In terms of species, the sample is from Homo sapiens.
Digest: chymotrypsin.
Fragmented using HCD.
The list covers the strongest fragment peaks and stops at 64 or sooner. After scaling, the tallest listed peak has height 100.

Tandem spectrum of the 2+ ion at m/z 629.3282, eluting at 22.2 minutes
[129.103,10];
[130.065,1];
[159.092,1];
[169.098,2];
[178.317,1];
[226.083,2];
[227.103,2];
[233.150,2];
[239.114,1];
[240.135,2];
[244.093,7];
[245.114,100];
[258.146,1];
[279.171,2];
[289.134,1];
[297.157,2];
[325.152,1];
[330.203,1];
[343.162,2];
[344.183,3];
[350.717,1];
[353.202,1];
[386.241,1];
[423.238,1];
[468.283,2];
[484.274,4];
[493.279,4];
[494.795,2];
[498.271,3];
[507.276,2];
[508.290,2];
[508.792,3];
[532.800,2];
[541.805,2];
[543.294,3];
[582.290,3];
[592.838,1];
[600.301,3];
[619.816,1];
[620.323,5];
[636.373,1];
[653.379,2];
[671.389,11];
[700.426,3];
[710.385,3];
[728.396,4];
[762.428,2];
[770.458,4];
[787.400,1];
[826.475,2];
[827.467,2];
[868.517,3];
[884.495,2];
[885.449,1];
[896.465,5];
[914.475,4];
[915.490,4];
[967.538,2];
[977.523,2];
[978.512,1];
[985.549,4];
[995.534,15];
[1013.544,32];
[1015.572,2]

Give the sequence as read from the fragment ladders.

With a charge of 2+, the precursor at m/z 629.3282 amounts to 1256.642 Da as a neutral molecule.

y series from the C-terminal end, starting value H2O + H+ (19.018):
y2 245.114: +226.096 = possibly E + P
y3 344.183: +99.069 = V
y? 787.400: +443.217 = an unresolved gap
y? 915.490: +128.090 = K
Last y ion to MH+: 342.16 = an unresolved gap

From the N-terminus, the b series, with one proton (1.007) as its origin:
b2 244.093: +243.086 = possibly D + Q, or E + N, or G + W
b3 343.162: +99.069 = V
b5 600.301: +257.139 = possibly E + K, or R + T
b6 728.396: +128.095 = K
b7 914.475: +186.079 = W
b8 1013.544: +99.069 = V
End of the b ladder to MH+ - H2O: 226.09 = possibly E + P

The complement of y 787.400 lies 129.04 from b 600.301: E

Partial sequence: [gap 243.086]VKEKWV[gap 226.096].

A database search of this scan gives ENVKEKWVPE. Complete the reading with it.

243.086 Da is EN, whose residues add up to 243.086.
226.096 Da is PE, whose residues add up to 226.095.
Peptide mass: 1256.640 Da (calculated).

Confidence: 0.99
Fragment assignments:
159.092,Imm-W
226.083,b2-H2O
227.103,y2-H2O
240.135,int(KE-H2O)
244.093,b2
245.114,y2
258.146,int(KE)
325.152,b3-H2O
343.162,b3
344.183,y3
386.241,int(KEK)
498.271,b8-H2O++
507.276,b8++
543.294,int(EKWV)
582.290,b5-H2O
600.301,b5
620.323,parent-H2O++
710.385,b6-H2O
728.396,b6
787.400,y6
896.465,b7-H2O
914.475,b7
915.490,y7
985.549,a8
995.534,b8-H2O
1013.544,b8